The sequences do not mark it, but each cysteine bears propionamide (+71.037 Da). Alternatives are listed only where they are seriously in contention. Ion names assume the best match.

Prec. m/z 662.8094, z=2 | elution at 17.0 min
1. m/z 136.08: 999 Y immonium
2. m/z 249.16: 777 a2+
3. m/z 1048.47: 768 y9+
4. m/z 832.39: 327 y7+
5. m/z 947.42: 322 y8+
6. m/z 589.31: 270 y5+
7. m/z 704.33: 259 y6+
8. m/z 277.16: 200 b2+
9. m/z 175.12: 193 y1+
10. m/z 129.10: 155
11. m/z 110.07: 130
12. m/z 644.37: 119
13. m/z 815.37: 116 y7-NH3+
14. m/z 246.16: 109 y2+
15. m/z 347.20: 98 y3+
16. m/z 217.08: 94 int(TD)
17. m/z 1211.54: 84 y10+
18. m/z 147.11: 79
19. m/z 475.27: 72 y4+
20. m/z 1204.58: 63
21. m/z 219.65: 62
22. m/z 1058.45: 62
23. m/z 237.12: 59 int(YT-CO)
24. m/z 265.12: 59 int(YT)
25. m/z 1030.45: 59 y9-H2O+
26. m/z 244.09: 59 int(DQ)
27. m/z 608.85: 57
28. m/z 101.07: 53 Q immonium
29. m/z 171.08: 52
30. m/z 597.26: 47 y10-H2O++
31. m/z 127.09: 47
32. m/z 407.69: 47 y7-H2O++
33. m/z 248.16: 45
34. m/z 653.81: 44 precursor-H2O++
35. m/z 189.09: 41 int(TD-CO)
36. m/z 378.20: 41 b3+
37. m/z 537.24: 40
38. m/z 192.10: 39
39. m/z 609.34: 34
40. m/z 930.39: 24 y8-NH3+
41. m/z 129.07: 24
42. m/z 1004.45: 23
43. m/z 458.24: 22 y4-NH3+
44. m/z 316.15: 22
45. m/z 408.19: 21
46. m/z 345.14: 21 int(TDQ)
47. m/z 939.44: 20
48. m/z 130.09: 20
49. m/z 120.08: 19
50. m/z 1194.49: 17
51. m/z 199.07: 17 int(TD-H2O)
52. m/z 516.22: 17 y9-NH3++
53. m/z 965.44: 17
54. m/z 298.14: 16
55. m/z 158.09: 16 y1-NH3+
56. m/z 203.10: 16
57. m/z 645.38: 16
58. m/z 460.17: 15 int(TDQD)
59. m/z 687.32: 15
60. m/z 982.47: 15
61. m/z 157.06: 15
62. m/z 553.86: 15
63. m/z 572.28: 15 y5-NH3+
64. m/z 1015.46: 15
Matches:
* LYTDQDNQTAR	99%
Elemental formula: C54H85N17O22
Calculated monoisotopic mass: 1323.6055 Da
Precursor error: -1.0 ppm
Cleavages seen: 10 of 10
Measured neutral mass: 1323.604 Da
Order taken from the database: none

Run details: Digest: trypsin. Run on Q Exactive.